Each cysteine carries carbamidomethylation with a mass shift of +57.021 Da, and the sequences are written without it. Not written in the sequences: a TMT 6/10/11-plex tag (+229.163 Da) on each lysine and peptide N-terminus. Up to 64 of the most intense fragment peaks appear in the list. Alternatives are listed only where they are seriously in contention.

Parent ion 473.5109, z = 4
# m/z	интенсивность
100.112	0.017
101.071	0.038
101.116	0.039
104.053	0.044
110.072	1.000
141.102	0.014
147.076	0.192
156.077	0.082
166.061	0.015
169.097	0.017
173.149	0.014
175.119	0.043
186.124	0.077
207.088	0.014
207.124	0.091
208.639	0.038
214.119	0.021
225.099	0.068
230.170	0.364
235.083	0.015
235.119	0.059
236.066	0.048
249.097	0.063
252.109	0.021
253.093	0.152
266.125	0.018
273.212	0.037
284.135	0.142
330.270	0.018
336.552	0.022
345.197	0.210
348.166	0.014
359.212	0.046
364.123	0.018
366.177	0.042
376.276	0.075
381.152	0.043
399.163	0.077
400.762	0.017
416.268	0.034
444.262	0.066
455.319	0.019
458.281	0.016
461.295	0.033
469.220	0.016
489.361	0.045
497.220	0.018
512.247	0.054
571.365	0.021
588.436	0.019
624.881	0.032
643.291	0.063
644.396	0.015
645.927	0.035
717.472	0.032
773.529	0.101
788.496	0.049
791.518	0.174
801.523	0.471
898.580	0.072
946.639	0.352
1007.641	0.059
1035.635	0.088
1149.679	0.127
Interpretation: DVKPHNVMIDHQ
Confidence: almost certain, 99%
Modified residues: only the fixed ones
Elemental formula: C77[13C]8H137N21[15N]2O23S
Monoisotopic mass: 1890.0187 Da
Precursor error: -2.2 ppm
Matched intensity: 72%
Bonds covered: 11 of 11
Protein match: Casein kinase II subunit alpha' (CSNK2A2, P19784)
Precursor neutral mass: 1890.014 Da
Stretches of unproven order: none
Assignments: 101.071 -> Q immonium, 104.053 -> M immonium, 110.072 -> H immonium, 147.076 -> y1, 186.124 -> internal NV-28, 207.124 -> internal PH-28, 214.119 -> internal NV, 225.099 -> internal DH-28, 230.170 -> cleaved tag, 235.119 -> internal PH, 252.109 -> internal HN, 253.093 -> internal DH, 266.125 -> y2-18, 284.135 -> y2, 345.197 -> b1, 366.177 -> internal IDH, 381.152 -> y3-18, 399.163 -> y3, 416.268 -> a2, 444.262 -> b2, 455.319 -> internal KP, 497.220 -> internal MIDH, 512.247 -> y4, 624.881 -> b7^2, 643.291 -> y5, 773.529 -> a3, 801.523 -> b3, 898.580 -> b4, 1007.641 -> a5, 1035.635 -> b5, 1149.679 -> b6

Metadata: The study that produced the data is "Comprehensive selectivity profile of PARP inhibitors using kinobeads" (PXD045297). Organism of origin: Homo sapiens. Sample conditions: material: lysate mix of HEK293, K-562, HepG2 cells and placenta; method: kinobeads pull-down, TMT labelled. The digesting enzyme was trypsin.